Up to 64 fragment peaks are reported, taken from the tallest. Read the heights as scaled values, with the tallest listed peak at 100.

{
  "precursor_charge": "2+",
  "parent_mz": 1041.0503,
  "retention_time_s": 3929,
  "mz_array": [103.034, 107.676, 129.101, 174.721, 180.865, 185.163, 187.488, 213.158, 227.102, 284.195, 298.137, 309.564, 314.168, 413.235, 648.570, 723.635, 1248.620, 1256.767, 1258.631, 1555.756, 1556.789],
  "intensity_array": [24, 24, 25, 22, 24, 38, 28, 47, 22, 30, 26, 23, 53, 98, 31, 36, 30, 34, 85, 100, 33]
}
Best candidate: VLEALPEAPAQTFGTAVGGPR, 0.60
Observed mass: 2080.086 Da
Assigned peaks:
| m/z | ion |
|---|---|
| 1258.631 | y13 |
| 1555.756 | y16 |
| 213.158 | b2 |
| 413.235 | b4 |
| 185.163 | a2 |
| 227.102 | int. PE |
| 314.168 | int. LEA |

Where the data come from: Taxonomy: Streptomyces coelicolor A3(2). Recorded for this sample: strain: A3(2); material: 70S ribosome fraction; genotype: wild type; treatment: untreated. Cleavage enzyme: trypsin. For these measurements the instrument was Q Exactive and fragmentation was done by HCD.